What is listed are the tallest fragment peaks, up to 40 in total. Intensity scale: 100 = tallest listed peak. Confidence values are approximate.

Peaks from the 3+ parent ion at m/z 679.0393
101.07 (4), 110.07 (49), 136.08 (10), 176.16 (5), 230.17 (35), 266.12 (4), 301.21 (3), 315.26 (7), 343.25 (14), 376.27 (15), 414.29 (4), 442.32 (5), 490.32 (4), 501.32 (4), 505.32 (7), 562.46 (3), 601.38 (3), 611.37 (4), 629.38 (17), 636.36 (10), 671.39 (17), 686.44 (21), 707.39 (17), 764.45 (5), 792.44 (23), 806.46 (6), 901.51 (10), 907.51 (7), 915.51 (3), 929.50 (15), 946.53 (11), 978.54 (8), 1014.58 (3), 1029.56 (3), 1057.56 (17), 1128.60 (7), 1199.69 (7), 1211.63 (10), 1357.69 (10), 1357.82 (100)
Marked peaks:
- 376.27: y1+
- 505.32: y2+
- 636.36: y3+
- 707.39: y4+
- 806.46: y5+
- 907.51: y6+
- 978.54: y7+
- 301.21: b1+
- 414.29: b2+
- 501.32: b3+
- 629.38: b4+
- 792.44: b5+
- 929.50: b6+
- 1057.56: b7+
- 1128.60: b8+
- 611.37: b4-H2O+
- 1211.63: b9-H2O+
- 601.38: a4+
- 764.45: a5+
- 901.51: a6+
- 1029.56: a7+
- 266.12: int(HQ)
- 101.07: immonium Q
- 110.07: immonium H
- 136.08: immonium Y
- 230.17: tag ion
Possible sequences:
- [+229.1629]-AISQYHQATVAMEK[+229.1629] (prob. 0.99)
Matched intensity: 59% | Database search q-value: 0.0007 | From protein: BRO1 domain-containing protein (NEMVEDRAFT_v1g181204, A7RRP2) | Taxon: Nematostella vectensis | Residues the ladder does not order: none

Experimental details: organism=Nematostella vectensis. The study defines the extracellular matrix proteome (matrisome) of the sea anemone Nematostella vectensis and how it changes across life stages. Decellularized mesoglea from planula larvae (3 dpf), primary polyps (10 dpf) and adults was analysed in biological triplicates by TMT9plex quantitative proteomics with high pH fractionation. Recorded for this sample: material: decellularized mesoglea (extracellular matrix). Digestion protease: trypsin. Instrument: Q Exactive.